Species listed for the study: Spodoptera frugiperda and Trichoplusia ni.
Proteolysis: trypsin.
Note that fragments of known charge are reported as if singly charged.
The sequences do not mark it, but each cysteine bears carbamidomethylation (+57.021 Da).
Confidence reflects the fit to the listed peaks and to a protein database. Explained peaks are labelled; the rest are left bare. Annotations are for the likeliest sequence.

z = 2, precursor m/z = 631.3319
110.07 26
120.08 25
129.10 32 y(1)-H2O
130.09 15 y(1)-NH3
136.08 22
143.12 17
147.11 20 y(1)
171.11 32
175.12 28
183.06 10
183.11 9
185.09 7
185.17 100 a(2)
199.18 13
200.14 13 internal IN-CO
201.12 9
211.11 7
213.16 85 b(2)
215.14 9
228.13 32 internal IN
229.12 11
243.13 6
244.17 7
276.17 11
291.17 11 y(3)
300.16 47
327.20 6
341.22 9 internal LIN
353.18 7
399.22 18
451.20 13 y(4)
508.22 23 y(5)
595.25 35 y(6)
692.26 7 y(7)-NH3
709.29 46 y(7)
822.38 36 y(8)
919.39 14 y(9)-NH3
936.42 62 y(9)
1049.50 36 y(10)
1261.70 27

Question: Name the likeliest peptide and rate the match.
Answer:
1. VLINLNSGCGSK	99%